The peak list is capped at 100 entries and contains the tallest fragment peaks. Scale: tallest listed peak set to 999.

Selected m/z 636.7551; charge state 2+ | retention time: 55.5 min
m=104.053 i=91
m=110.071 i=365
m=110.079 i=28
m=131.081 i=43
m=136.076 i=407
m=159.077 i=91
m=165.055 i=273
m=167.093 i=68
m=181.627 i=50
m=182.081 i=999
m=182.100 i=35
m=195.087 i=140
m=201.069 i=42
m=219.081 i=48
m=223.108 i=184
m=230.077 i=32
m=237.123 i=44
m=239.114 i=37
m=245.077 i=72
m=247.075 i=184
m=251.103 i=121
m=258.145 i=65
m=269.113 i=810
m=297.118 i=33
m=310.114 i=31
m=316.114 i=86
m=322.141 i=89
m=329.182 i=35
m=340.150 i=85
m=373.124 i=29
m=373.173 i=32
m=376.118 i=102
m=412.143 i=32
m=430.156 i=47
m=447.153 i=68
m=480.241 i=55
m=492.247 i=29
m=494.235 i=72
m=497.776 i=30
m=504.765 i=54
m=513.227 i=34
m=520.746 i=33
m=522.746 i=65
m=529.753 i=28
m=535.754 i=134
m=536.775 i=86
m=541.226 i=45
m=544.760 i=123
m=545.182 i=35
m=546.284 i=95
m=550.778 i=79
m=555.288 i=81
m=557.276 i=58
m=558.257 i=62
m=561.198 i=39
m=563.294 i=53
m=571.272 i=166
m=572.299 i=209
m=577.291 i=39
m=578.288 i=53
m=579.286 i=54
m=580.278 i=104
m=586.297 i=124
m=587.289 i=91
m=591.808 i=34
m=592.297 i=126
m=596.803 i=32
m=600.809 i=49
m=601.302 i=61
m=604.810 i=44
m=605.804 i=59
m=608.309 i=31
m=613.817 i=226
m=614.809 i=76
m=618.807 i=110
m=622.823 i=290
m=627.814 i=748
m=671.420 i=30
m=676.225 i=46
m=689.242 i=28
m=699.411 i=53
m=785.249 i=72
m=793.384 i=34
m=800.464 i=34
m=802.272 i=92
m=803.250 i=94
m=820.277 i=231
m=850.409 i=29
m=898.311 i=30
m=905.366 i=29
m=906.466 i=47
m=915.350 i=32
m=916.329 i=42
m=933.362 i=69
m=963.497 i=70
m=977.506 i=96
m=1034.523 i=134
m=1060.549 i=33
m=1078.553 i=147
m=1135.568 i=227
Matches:
- MDEANDSGLASY [99%]
Modified residues: none
Elemental formula: C51H77N13O23S
Monoisotopic mass: 1271.4976 Da
Precursor mass error: -1.5 ppm
Backbone bonds with an ion: 9 of 11
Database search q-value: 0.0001
Neutral mass: 1271.496 Da
Specificity: one end was not made by the enzyme
Fragment ions: 104.053: immonium M, 136.076: immonium Y, 182.081: y1, 219.081: a2, 247.075: b2, 251.103: y2-H2O, 258.145: internal-SGL, 269.113: y2, 316.114: internal-DEA, 322.141: y3-H2O, 329.182: internal-SGLA, 340.150: y3, 373.173: internal-DSGL, 376.118: b3, 430.156: internal-DEAN, 447.153: b4, 492.247: y5-H2O, 561.198: b5, 676.225: b6, 802.272: b8-H2O, 803.250: b8-NH3, 820.277: b8, 905.366: a9, 915.350: b9-H2O, 916.329: b9-NH3, 933.362: b9

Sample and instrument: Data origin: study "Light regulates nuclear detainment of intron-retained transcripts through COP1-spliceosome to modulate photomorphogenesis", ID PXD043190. The biological source of the sample is Arabidopsis thaliana. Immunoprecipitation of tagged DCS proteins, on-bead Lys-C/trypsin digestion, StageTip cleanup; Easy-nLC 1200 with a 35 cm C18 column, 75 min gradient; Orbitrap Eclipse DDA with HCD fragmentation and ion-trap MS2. Experimental condition: genotype: DCS1 overexpression (YFP tag); treatment: immunoprecipitation bait DCS1 (YFP tag). Proteolytic enzyme: trypsin. Precursor fragmentation: HCD.